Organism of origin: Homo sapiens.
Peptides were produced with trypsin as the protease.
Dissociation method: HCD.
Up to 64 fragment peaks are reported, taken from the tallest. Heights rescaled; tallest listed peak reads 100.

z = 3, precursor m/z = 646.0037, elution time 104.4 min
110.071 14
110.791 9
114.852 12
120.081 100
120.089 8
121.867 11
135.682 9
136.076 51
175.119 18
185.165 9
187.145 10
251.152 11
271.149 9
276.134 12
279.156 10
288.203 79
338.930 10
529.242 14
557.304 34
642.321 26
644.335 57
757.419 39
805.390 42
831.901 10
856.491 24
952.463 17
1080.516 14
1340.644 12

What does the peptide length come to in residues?
16 residues in total.

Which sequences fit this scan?
IHDYLYFQVLSPGDIR [almost certain]

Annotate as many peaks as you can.
120.081: Imm-F; 288.203: y2; 644.335: y6; 136.076: Imm-Y; 805.390: b6; 757.419: y7; 557.304: y5; 642.321: b5; 856.491: y8; 175.119: y1; 952.463: b7; 1080.516: b8; 110.071: Imm-H; 529.242: b4; 276.134: FQ internal; 251.152: b2; 279.156: y5++